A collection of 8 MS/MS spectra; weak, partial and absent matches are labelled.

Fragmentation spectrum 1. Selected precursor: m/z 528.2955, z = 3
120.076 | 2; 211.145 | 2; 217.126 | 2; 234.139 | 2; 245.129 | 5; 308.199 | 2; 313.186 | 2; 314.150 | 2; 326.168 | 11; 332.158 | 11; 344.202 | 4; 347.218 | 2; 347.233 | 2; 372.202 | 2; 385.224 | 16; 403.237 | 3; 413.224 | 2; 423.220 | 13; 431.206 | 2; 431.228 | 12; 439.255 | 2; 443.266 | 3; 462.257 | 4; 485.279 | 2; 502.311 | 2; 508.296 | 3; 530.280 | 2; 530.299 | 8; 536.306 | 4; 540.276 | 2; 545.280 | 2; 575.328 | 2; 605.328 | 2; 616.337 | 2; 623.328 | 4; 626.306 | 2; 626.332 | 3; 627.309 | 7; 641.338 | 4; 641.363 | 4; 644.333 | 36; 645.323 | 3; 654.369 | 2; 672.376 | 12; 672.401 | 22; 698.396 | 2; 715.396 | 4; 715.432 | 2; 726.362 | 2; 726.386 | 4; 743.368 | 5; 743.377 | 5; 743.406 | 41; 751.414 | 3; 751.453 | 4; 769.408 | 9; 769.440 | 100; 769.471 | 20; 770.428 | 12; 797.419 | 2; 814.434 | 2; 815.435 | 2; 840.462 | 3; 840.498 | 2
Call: SPFVVNVAPPLDLSK (very strong)
Order taken from the database: S1-F3, P10-L11, L13-K15
Fragment annotation:
120.076 | 2 "none"; 211.145 | 2 "int PL"; 217.126 | 2 "none"; 234.139 | 2 "none"; 245.129 | 5 "int PF"; 308.199 | 2 "none"; 313.186 | 2 "int VVN"; 314.150 | 2 "b3-H2O"; 326.168 | 11 "int PLD"; 332.158 | 11 "b3"; 344.202 | 4 "none"; 347.218 | 2 "none"; 347.233 | 2 "y3"; 372.202 | 2 "none"; 385.224 | 16 "y7++"; 403.237 | 3 "none"; 413.224 | 2 "b4-H2O"; 423.220 | 13 "int PPLD"; 431.206 | 2 "none"; 431.228 | 12 "b4"; 439.255 | 2 "int PLDL"; 443.266 | 3 "int PFVV"; 462.257 | 4 "y4"; 485.279 | 2 "none"; 502.311 | 2 "none"; 508.296 | 3 "none"; 530.280 | 2 "none"; 530.299 | 8 "b5"; 536.306 | 4 "int PPLDL"; 540.276 | 2 "none"; 545.280 | 2 "none"; 575.328 | 2 "none"; 605.328 | 2 "none"; 616.337 | 2 "none"; 623.328 | 4 "none"; 626.306 | 2 "none"; 626.332 | 3 "b6-H2O"; 627.309 | 7 "b6-NH3"; 641.338 | 4 "none"; 641.363 | 4 "none"; 644.333 | 36 "b6"; 645.323 | 3 "none"; 654.369 | 2 "y6-H2O"; 672.376 | 12 "none"; 672.401 | 22 "y6"; 698.396 | 2 "none"; 715.396 | 4 "none"; 715.432 | 2 "none"; 726.362 | 2 "none"; 726.386 | 4 "b7-NH3"; 743.368 | 5 "none"; 743.377 | 5 "none"; 743.406 | 41 "b7"; 751.414 | 3 "none"; 751.453 | 4 "none"; 769.408 | 9 "none"; 769.440 | 100 "y7"; 769.471 | 20 "none"; 770.428 | 12 "none"; 797.419 | 2 "b8-NH3"; 814.434 | 2 "b8"; 815.435 | 2 "b8 isotope"; 840.462 | 3 "none"; 840.498 | 2 "y8"

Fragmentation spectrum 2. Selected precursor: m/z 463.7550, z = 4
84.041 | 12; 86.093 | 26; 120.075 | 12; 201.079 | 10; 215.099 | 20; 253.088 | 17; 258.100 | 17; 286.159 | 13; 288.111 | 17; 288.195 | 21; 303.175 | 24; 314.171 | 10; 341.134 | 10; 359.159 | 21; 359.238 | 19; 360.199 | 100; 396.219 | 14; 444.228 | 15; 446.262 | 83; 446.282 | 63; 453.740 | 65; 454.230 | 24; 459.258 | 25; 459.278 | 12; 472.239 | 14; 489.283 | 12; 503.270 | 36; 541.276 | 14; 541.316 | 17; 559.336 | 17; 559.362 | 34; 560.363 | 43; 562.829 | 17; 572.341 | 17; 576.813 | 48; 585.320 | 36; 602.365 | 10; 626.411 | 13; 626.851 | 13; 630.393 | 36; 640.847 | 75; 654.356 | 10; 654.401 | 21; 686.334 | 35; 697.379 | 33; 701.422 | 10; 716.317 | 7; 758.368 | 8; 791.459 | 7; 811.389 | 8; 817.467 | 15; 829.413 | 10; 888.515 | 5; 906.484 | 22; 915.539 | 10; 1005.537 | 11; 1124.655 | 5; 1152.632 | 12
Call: DRVGLIHDVFQLVGAGR (very strong)
Order taken from the database: D1-L5, A15-R17
Fragment annotation:
84.041 | 12 "none"; 86.093 | 26 "none"; 120.075 | 12 "none"; 201.079 | 10 "none"; 215.099 | 20 "none"; 253.088 | 17 "none"; 258.100 | 17 "none"; 286.159 | 13 "none"; 288.111 | 17 "none"; 288.195 | 21 "none"; 303.175 | 24 "y3"; 314.171 | 10 "none"; 341.134 | 10 "none"; 359.159 | 21 "none"; 359.238 | 19 "none"; 360.199 | 100 "y4"; 396.219 | 14 "none"; 444.228 | 15 "none"; 446.262 | 83 "none"; 446.282 | 63 "none"; 453.740 | 65 "b8++"; 454.230 | 24 "none"; 459.258 | 25 "prec-H2O++++"; 459.278 | 12 "none"; 472.239 | 14 "none"; 489.283 | 12 "none"; 503.270 | 36 "b9++"; 541.276 | 14 "none"; 541.316 | 17 "b5"; 559.336 | 17 "none"; 559.362 | 34 "none"; 560.363 | 43 "none"; 562.829 | 17 "none"; 572.341 | 17 "y6"; 576.813 | 48 "b10++"; 585.320 | 36 "none"; 602.365 | 10 "none"; 626.411 | 13 "none"; 626.851 | 13 "none"; 630.393 | 36 "none"; 640.847 | 75 "b11++"; 654.356 | 10 "none"; 654.401 | 21 "b6"; 686.334 | 35 "none"; 697.379 | 33 "b12++"; 701.422 | 10 "none"; 716.317 | 7 "none"; 758.368 | 8 "none"; 791.459 | 7 "b7"; 811.389 | 8 "none"; 817.467 | 15 "none"; 829.413 | 10 "none"; 888.515 | 5 "none"; 906.484 | 22 "b8"; 915.539 | 10 "none"; 1005.537 | 11 "b9"; 1124.655 | 5 "none"; 1152.632 | 12 "b10"

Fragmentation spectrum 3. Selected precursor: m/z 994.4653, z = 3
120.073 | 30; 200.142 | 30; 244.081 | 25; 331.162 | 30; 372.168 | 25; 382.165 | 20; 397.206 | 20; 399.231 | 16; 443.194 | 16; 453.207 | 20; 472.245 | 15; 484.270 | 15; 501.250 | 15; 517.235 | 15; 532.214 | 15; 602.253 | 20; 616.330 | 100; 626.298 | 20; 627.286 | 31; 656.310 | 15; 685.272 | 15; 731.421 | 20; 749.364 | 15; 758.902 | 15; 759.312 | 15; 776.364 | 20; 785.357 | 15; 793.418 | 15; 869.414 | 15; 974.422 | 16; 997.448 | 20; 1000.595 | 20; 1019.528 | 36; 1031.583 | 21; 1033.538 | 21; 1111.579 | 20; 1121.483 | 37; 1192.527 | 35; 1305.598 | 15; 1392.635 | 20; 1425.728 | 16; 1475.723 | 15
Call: QSGGSVGALEELENAFSLAEESC[+57.0215]PGISDK (weak)
Fragment annotation:
120.073 | 30 "none"; 200.142 | 30 "none"; 244.081 | 25 "none"; 331.162 | 30 "y3-H2O"; 372.168 | 25 "none"; 382.165 | 20 "none"; 397.206 | 20 "none"; 399.231 | 16 "none"; 443.194 | 16 "none"; 453.207 | 20 "none"; 472.245 | 15 "none"; 484.270 | 15 "none"; 501.250 | 15 "none"; 517.235 | 15 "none"; 532.214 | 15 "none"; 602.253 | 20 "none"; 616.330 | 100 "y6"; 626.298 | 20 "b8-H2O"; 627.286 | 31 "none"; 656.310 | 15 "none"; 685.272 | 15 "none"; 731.421 | 20 "none"; 749.364 | 15 "none"; 758.902 | 15 "none"; 759.312 | 15 "none"; 776.364 | 20 "y7"; 785.357 | 15 "none"; 793.418 | 15 "none"; 869.414 | 15 "b10-NH3"; 974.422 | 16 "y9-H2O"; 997.448 | 20 "b11-H2O"; 1000.595 | 20 "none"; 1019.528 | 36 "none"; 1031.583 | 21 "none"; 1033.538 | 21 "none"; 1111.579 | 20 "none"; 1121.483 | 37 "y10"; 1192.527 | 35 "y11"; 1305.598 | 15 "y12"; 1392.635 | 20 "y13"; 1425.728 | 16 "none"; 1475.723 | 15 "none"

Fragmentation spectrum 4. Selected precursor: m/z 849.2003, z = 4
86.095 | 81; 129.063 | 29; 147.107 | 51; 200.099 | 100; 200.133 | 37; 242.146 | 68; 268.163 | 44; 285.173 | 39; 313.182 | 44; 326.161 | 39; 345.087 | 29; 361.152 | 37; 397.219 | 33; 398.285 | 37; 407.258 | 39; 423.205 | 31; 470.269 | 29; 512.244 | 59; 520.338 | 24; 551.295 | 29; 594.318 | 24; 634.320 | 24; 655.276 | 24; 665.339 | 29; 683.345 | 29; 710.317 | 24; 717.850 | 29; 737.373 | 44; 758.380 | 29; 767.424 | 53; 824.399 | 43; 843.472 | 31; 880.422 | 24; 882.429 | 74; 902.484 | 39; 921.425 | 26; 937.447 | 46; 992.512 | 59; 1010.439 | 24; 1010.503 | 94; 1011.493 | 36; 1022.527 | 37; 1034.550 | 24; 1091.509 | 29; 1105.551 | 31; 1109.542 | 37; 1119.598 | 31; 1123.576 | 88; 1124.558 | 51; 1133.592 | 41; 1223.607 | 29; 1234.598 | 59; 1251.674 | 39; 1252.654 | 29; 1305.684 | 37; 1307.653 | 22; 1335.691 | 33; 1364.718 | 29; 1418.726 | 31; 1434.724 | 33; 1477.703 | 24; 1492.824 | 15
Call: GAALLSWVNSLHVADPVEAVLQLQDC[+57.0215]SIFIK (weak)
Fragment annotation:
86.095 | 81 "imm L/I"; 129.063 | 29 "none"; 147.107 | 51 "none"; 200.099 | 100 "none"; 200.133 | 37 "none"; 242.146 | 68 "none"; 268.163 | 44 "none"; 285.173 | 39 "none"; 313.182 | 44 "b4"; 326.161 | 39 "none"; 345.087 | 29 "none"; 361.152 | 37 "int C[+57.0215]SI"; 397.219 | 33 "none"; 398.285 | 37 "none"; 407.258 | 39 "y3"; 423.205 | 31 "none"; 470.269 | 29 "none"; 512.244 | 59 "none"; 520.338 | 24 "none"; 551.295 | 29 "none"; 594.318 | 24 "none"; 634.320 | 24 "none"; 655.276 | 24 "none"; 665.339 | 29 "none"; 683.345 | 29 "none"; 710.317 | 24 "none"; 717.850 | 29 "none"; 737.373 | 44 "none"; 758.380 | 29 "none"; 767.424 | 53 "y6"; 824.399 | 43 "none"; 843.472 | 31 "none"; 880.422 | 24 "none"; 882.429 | 74 "y7"; 902.484 | 39 "none"; 921.425 | 26 "none"; 937.447 | 46 "none"; 992.512 | 59 "none"; 1010.439 | 24 "none"; 1010.503 | 94 "y8"; 1011.493 | 36 "none"; 1022.527 | 37 "none"; 1034.550 | 24 "none"; 1091.509 | 29 "none"; 1105.551 | 31 "y9-H2O"; 1109.542 | 37 "none"; 1119.598 | 31 "none"; 1123.576 | 88 "y9"; 1124.558 | 51 "none"; 1133.592 | 41 "none"; 1223.607 | 29 "none"; 1234.598 | 59 "y10-NH3"; 1251.674 | 39 "none"; 1252.654 | 29 "none"; 1305.684 | 37 "b25-NH3++"; 1307.653 | 22 "none"; 1335.691 | 33 "none"; 1364.718 | 29 "y11"; 1418.726 | 31 "none"; 1434.724 | 33 "none"; 1477.703 | 24 "none"; 1492.824 | 15 "none"

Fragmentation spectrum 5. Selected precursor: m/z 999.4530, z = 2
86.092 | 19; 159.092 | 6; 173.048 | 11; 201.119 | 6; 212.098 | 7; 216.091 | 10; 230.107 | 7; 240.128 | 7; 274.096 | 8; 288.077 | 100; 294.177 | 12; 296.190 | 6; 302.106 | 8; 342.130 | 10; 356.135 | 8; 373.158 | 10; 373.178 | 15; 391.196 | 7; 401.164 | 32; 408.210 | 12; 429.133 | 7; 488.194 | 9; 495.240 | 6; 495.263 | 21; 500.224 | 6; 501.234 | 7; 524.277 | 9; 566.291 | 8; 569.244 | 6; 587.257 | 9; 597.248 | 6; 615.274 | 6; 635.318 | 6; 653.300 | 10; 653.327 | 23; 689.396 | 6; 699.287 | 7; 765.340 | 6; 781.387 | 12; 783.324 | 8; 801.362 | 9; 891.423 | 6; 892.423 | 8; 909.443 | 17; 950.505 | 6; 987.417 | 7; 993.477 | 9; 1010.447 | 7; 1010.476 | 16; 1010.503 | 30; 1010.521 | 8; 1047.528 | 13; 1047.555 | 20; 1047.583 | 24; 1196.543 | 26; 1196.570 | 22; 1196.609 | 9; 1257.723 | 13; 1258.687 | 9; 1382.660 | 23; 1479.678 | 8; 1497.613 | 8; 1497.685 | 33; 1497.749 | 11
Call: DGDLVDWWTQQSASNFK with an M+1 precursor (strong)
Order taken from the database: D1-D3, S14-N15, F16-K17
Fragment annotation:
86.092 | 19 "none"; 159.092 | 6 "imm W"; 173.048 | 11 "none"; 201.119 | 6 "none"; 212.098 | 7 "none"; 216.091 | 10 "none"; 230.107 | 7 "none"; 240.128 | 7 "none"; 274.096 | 8 "none"; 288.077 | 100 "b3"; 294.177 | 12 "y2"; 296.190 | 6 "none"; 302.106 | 8 "none"; 342.130 | 10 "none"; 356.135 | 8 "none"; 373.158 | 10 "none"; 373.178 | 15 "none"; 391.196 | 7 "y3-NH3"; 401.164 | 32 "b4"; 408.210 | 12 "none"; 429.133 | 7 "none"; 488.194 | 9 "int DWW"; 495.240 | 6 "none"; 495.263 | 21 "y4"; 500.224 | 6 "none"; 501.234 | 7 "none"; 524.277 | 9 "none"; 566.291 | 8 "y5"; 569.244 | 6 "none"; 587.257 | 9 "int VDWW"; 597.248 | 6 "b6-H2O"; 615.274 | 6 "none"; 635.318 | 6 "y6-H2O"; 653.300 | 10 "none"; 653.327 | 23 "y6"; 689.396 | 6 "none"; 699.287 | 7 "none"; 765.340 | 6 "none"; 781.387 | 12 "y7"; 783.324 | 8 "b7-H2O"; 801.362 | 9 "none"; 891.423 | 6 "y8-H2O"; 892.423 | 8 "y8-NH3"; 909.443 | 17 "y8"; 950.505 | 6 "none"; 987.417 | 7 "b8"; 993.477 | 9 "y9-NH3"; 1010.447 | 7 "none"; 1010.476 | 16 "none"; 1010.503 | 30 "y9"; 1010.521 | 8 "none"; 1047.528 | 13 "none"; 1047.555 | 20 "none"; 1047.583 | 24 "none"; 1196.543 | 26 "none"; 1196.570 | 22 "y10"; 1196.609 | 9 "none"; 1257.723 | 13 "none"; 1258.687 | 9 "none"; 1382.660 | 23 "y11"; 1479.678 | 8 "y12-H2O"; 1497.613 | 8 "none"; 1497.685 | 33 "y12"; 1497.749 | 11 "none"

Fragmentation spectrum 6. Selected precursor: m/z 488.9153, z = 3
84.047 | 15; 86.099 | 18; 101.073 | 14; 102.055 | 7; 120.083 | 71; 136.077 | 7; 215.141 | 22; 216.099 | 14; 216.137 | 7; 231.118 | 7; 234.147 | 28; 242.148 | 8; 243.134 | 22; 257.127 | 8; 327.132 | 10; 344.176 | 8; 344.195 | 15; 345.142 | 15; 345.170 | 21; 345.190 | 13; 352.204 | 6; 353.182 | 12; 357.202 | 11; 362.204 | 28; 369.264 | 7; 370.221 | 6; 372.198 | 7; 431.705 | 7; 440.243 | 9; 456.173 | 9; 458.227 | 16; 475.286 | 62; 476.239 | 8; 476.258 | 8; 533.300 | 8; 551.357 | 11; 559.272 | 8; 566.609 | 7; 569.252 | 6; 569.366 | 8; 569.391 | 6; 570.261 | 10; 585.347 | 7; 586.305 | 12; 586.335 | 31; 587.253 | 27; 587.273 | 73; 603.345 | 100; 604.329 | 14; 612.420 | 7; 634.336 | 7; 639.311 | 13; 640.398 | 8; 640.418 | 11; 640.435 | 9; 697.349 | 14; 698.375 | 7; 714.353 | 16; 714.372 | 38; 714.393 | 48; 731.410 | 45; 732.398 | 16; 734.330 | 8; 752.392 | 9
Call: LETNEFQQLQSK (very strong)
Order taken from the database: L1-E2, S11-K12
Fragment annotation:
84.047 | 15 "none"; 86.099 | 18 "imm L/I"; 101.073 | 14 "imm Q"; 102.055 | 7 "imm E"; 120.083 | 71 "imm F"; 136.077 | 7 "none"; 215.141 | 22 "a2"; 216.099 | 14 "int TN"; 216.137 | 7 "y2-H2O"; 231.118 | 7 "none"; 234.147 | 28 "y2"; 242.148 | 8 "int QL"; 243.134 | 22 "b2"; 257.127 | 8 "int QQ"; 327.132 | 10 "int ETN-H2O"; 344.176 | 8 "b3"; 344.195 | 15 "y3-H2O"; 345.142 | 15 "int ETN"; 345.170 | 21 "y3-NH3"; 345.190 | 13 "none"; 352.204 | 6 "none"; 353.182 | 12 "none"; 357.202 | 11 "y6-H2O++"; 362.204 | 28 "y3"; 369.264 | 7 "none"; 370.221 | 6 "none"; 372.198 | 7 "none"; 431.705 | 7 "none"; 440.243 | 9 "none"; 456.173 | 9 "none"; 458.227 | 16 "b4"; 475.286 | 62 "y4"; 476.239 | 8 "none"; 476.258 | 8 "none"; 533.300 | 8 "none"; 551.357 | 11 "none"; 559.272 | 8 "a5"; 566.609 | 7 "none"; 569.252 | 6 "b5-H2O"; 569.366 | 8 "none"; 569.391 | 6 "none"; 570.261 | 10 "none"; 585.347 | 7 "none"; 586.305 | 12 "none"; 586.335 | 31 "none"; 587.253 | 27 "none"; 587.273 | 73 "b5"; 603.345 | 100 "y5"; 604.329 | 14 "none"; 612.420 | 7 "none"; 634.336 | 7 "none"; 639.311 | 13 "none"; 640.398 | 8 "none"; 640.418 | 11 "none"; 640.435 | 9 "none"; 697.349 | 14 "none"; 698.375 | 7 "none"; 714.353 | 16 "none"; 714.372 | 38 "y6-NH3"; 714.393 | 48 "none"; 731.410 | 45 "y6"; 732.398 | 16 "none"; 734.330 | 8 "b6"; 752.392 | 9 "none"

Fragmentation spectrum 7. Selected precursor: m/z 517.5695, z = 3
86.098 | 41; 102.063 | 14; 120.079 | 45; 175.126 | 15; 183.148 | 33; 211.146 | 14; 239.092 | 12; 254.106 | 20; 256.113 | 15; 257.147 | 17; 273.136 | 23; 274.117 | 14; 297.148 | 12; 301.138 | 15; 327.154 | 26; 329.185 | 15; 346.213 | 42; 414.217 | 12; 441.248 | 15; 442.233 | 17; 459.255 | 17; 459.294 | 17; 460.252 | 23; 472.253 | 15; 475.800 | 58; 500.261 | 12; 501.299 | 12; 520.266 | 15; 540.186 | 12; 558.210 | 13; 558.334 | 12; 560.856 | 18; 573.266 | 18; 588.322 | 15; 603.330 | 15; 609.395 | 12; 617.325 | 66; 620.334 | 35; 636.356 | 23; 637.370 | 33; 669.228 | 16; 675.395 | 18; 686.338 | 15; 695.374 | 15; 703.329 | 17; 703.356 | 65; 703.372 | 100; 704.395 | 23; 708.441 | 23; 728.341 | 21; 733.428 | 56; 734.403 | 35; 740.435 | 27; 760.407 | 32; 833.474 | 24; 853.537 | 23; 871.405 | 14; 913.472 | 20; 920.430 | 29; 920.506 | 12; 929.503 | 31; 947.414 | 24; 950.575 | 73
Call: [-17.0265]-QFFPTDEDEIGAAK (strong)
Order taken from the database: Q1-F3, P4-T5, D6-E7, G11-K14
Fragment annotation:
86.098 | 41 "imm L/I"; 102.063 | 14 "none"; 120.079 | 45 "imm F"; 175.126 | 15 "none"; 183.148 | 33 "none"; 211.146 | 14 "none"; 239.092 | 12 "none"; 254.106 | 20 "none"; 256.113 | 15 "none"; 257.147 | 17 "none"; 273.136 | 23 "none"; 274.117 | 14 "none"; 297.148 | 12 "none"; 301.138 | 15 "none"; 327.154 | 26 "none"; 329.185 | 15 "y4-NH3"; 346.213 | 42 "y4"; 414.217 | 12 "none"; 441.248 | 15 "none"; 442.233 | 17 "none"; 459.255 | 17 "none"; 459.294 | 17 "y5"; 460.252 | 23 "none"; 472.253 | 15 "none"; 475.800 | 58 "none"; 500.261 | 12 "none"; 501.299 | 12 "none"; 520.266 | 15 "none"; 540.186 | 12 "none"; 558.210 | 13 "none"; 558.334 | 12 "none"; 560.856 | 18 "none"; 573.266 | 18 "y11++"; 588.322 | 15 "y6"; 603.330 | 15 "none"; 609.395 | 12 "none"; 617.325 | 66 "none"; 620.334 | 35 "none"; 636.356 | 23 "none"; 637.370 | 33 "none"; 669.228 | 16 "none"; 675.395 | 18 "none"; 686.338 | 15 "y7-NH3"; 695.374 | 15 "none"; 703.329 | 17 "none"; 703.356 | 65 "y7"; 703.372 | 100 "none"; 704.395 | 23 "none"; 708.441 | 23 "none"; 728.341 | 21 "none"; 733.428 | 56 "none"; 734.403 | 35 "none"; 740.435 | 27 "none"; 760.407 | 32 "none"; 833.474 | 24 "none"; 853.537 | 23 "none"; 871.405 | 14 "none"; 913.472 | 20 "none"; 920.430 | 29 "none"; 920.506 | 12 "none"; 929.503 | 31 "none"; 947.414 | 24 "y9"; 950.575 | 73 "none"

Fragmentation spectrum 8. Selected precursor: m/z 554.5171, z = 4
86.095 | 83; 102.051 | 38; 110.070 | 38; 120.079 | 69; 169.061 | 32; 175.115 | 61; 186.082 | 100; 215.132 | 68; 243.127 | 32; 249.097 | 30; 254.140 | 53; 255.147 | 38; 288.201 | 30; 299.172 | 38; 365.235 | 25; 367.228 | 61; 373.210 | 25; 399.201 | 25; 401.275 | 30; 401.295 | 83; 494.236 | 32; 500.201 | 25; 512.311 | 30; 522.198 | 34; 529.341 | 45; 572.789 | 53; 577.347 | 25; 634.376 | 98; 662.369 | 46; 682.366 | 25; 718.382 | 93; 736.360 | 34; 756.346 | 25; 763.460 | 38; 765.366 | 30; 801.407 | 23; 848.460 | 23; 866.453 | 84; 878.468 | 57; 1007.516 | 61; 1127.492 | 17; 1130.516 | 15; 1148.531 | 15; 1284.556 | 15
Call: ANLLQEEEGSHEDFSQLLR (strong)
Order taken from the database: A1-L3, L4-S10, F14-S15, L18-R19
Fragment annotation:
86.095 | 83 "imm L/I"; 102.051 | 38 "none"; 110.070 | 38 "imm H"; 120.079 | 69 "imm F"; 169.061 | 32 "b2-NH3"; 175.115 | 61 "none"; 186.082 | 100 "none"; 215.132 | 68 "none"; 243.127 | 32 "none"; 249.097 | 30 "none"; 254.140 | 53 "none"; 255.147 | 38 "none"; 288.201 | 30 "y2"; 299.172 | 38 "b3"; 365.235 | 25 "none"; 367.228 | 61 "none"; 373.210 | 25 "none"; 399.201 | 25 "none"; 401.275 | 30 "none"; 401.295 | 83 "y3"; 494.236 | 32 "none"; 500.201 | 25 "none"; 512.311 | 30 "y4-NH3"; 522.198 | 34 "none"; 529.341 | 45 "y4"; 572.789 | 53 "y9++"; 577.347 | 25 "none"; 634.376 | 98 "none"; 662.369 | 46 "none"; 682.366 | 25 "none"; 718.382 | 93 "none"; 736.360 | 34 "none"; 756.346 | 25 "none"; 763.460 | 38 "y6"; 765.366 | 30 "none"; 801.407 | 23 "none"; 848.460 | 23 "none"; 866.453 | 84 "none"; 878.468 | 57 "y7"; 1007.516 | 61 "y8"; 1127.492 | 17 "none"; 1130.516 | 15 "none"; 1148.531 | 15 "none"; 1284.556 | 15 "none"

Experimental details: Sample: Homo sapiens. Protein digestion was performed with trypsin. Acquired on TripleTOF 5600.